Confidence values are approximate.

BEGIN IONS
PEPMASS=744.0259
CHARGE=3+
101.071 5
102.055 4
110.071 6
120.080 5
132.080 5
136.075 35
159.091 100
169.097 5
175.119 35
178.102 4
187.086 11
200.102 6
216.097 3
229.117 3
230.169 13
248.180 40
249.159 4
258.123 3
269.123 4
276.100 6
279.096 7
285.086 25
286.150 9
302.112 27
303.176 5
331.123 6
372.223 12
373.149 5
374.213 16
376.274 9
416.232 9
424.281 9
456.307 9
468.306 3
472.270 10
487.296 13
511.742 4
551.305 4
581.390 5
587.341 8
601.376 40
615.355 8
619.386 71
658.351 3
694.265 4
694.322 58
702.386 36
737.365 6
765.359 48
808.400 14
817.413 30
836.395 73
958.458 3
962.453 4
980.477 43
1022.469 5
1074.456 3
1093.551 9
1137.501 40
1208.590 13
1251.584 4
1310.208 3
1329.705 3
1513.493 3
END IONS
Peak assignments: 159.09 Imm-W, 836.40 b6, 694.32 b4, 765.36 b5, 980.48 y8, 1137.50 b8, 702.39 y6, 175.12 y1, 136.08 Imm-Y, 817.41 y7, 302.11 internal-WD, 374.21 y3, 808.40 a6, 1208.59 y10, 230.17 whole tag, 487.30 y4, 1093.55 y9, 416.23 b2, 286.15 y2-NH3, 615.36 y5, 279.10 internal-YD, 331.12 internal-DSQ, 737.37 a5, 200.10 internal-AQ, 101.07 Imm-Q, 1022.47 b7, 303.18 y2, 373.15 internal-AWD, 102.06 Imm-E, 551.31 a3, 229.12 internal-DI, 216.10 internal-SQ, 258.12 internal-AW
Shortlist:
1) [+229.1629]-GEYDAAWDIYDSQLAQR, 99%
Modifications: a TMT 6/10/11-plex tag on the N-terminus
Theoretical neutral mass: 2229.0541 Da
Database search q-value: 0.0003
Source protein: Tetratricopeptide repeat protein 38 (NEMVEDRAFT_v1g157950, A7RFK6)
Taxon: Nematostella vectensis

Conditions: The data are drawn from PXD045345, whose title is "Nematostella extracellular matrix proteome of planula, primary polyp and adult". Sample from Nematostella vectensis. Conditions of this sample: material: decellularized mesoglea (extracellular matrix). The digest was prepared with trypsin. Instrument: Q Exactive.